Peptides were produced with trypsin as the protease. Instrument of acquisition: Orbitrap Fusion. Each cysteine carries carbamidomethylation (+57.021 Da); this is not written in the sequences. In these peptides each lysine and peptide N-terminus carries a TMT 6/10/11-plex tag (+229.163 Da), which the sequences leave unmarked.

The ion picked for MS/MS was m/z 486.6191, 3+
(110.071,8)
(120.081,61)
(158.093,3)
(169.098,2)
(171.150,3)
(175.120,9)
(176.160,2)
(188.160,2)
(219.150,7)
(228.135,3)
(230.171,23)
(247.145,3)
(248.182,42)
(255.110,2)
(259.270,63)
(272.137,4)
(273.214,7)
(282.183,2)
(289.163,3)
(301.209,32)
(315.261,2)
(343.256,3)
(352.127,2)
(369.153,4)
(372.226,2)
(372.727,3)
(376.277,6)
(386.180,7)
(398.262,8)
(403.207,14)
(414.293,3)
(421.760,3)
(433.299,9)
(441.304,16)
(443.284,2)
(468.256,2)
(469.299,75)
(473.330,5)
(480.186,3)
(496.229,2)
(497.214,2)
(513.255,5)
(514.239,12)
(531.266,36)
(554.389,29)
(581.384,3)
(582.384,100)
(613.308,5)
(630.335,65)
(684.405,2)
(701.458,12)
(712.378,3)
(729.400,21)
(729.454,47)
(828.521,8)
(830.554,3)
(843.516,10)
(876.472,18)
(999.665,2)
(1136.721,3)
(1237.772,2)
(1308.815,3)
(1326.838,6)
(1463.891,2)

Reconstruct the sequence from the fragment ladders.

The neutral mass is 1456.835 Da for the 3+ precursor at m/z 486.6191.

y ions, from the C-terminus, starting at water plus a proton (19.018):
y1 175.120: +156.102 = R
y2 289.163: +114.043 = N
y3 403.207: +114.044 = N
y4 531.266: +128.059 = Q
y5 630.335: +99.069 = V
y6 729.400: +99.065 = V
y7 876.472: +147.072 = F
Step from the last y ion to MH+: 581.37 = an unresolved gap

The b ladder begins at 1.007 (a proton) and is read from the N-terminus:
b1 301.209: +300.202 = A with the terminal +229.16
b2 398.262: +97.053 = P
b3 469.299: +71.037 = A
b4 582.384: +113.085 = L/I
b5 729.454: +147.070 = F
b6 828.521: +99.067 = V

Assigned peptide APAIFVVQNNR, theoretical mass 1456.835 Da. Note that the steps do not separate L from I.

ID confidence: confident
Annotated peaks: 175.120 is y1, 289.163 is y2, 403.207 is y3, 531.266 is y4, 630.335 is y5, 729.400 is y6, 876.472 is y7, 301.209 is b1, 398.262 is b2, 469.299 is b3, 582.384 is b4, 729.454 is b5, 828.521 is b6, 158.093 is y1-NH3, 272.137 is y2-NH3, 386.180 is y3-NH3, 513.255 is y4-H2O, 514.239 is y4-NH3, 613.308 is y5-NH3, 712.378 is y6-NH3, 273.214 is a1, 441.304 is a3, 554.389 is a4, 701.458 is a5, 169.098 is int PA, 219.150 is int FV-CO, 228.135 is int VQ, 247.145 is int FV, 282.183 is int PAI, 120.081 is immonium F, 230.171 is intact tag